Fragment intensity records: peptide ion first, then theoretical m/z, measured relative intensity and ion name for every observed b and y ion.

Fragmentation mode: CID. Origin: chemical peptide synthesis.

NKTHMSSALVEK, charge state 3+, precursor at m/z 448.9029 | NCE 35
147.113 10 y1
241.130 13 b4(2+)
243.145 6 b2
244.658 3 y4(2+)
276.155 10 y2
306.650 24 b5(2+)
323.692 6 y6(2+)
344.193 2 b3
350.166 26 b6(2+)
367.208 6 y7(2+)
375.224 18 y3
393.682 5 b7(2+)
429.200 18 b8(2+)
432.728 27 y8(2+)
481.252 89 b4
485.742 16 b9(2+)
488.308 21 y4
501.258 11 y9(2+)
535.277 27 b10(2+)
551.782 60 y10(2+)
559.345 23 y5
599.798 18 b11(2+)
612.292 8 b5
615.829 37 y11(2+)
646.377 61 y6
733.409 100 y7
857.393 2 b8
864.450 16 y8
970.477 3 b9
1001.508 2 y9

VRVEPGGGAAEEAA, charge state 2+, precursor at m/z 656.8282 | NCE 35
256.177 2 b2
290.135 2 y3
355.245 3 b3
412.225 1 b9(2+)
419.177 2 y4
447.743 3 b10(2+)
484.288 54 b4
490.214 3 y5
512.265 12 b11(2+)
561.251 2 y6
576.786 44 b12(2+)
581.341 2 b5
612.304 100 b13(2+)
618.273 2 y7
638.362 4 b6
675.294 1 y8
695.383 2 b7
752.405 2 b8
823.442 10 b9
829.369 45 y10
894.479 12 b10
958.411 2 y11
1023.522 14 b11
1057.480 4 y12
1152.564 7 b12

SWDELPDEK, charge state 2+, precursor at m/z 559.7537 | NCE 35
274.119 39 b2
276.155 4 y2
389.146 12 b3
391.182 2 y3
488.235 51 y4
516.238 3 y8(2+)
518.188 13 b4
601.319 21 y5
631.272 24 b5
730.362 16 y6
843.352 4 b7
845.389 100 y7
972.395 3 b8

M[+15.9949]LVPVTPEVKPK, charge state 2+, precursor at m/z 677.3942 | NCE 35
244.166 2 y2
261.127 20 b2
360.195 50 b3
372.261 1 y3
471.329 3 y4
497.800 11 y9(2+)
547.334 12 y10(2+)
556.316 2 b5
657.364 2 b6
697.424 7 y6
798.472 6 y7
883.459 2 b8
897.540 1 y8
982.528 2 b9
994.593 100 y9
1093.662 5 y10
1110.623 3 b10

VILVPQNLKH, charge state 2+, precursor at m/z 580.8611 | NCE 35
213.160 16 b2
284.172 2 y2
326.244 34 b3
368.709 15 y6(2+)
397.256 10 y3
418.243 6 y7(2+)
425.312 11 b4
474.785 27 y8(2+)
503.326 1 b9(2+)
511.299 3 y4
522.365 3 b5
531.327 7 y9(2+)
639.357 14 y5
736.410 100 y6
835.478 16 y7
877.551 4 b8
948.562 19 y8
1005.646 6 b9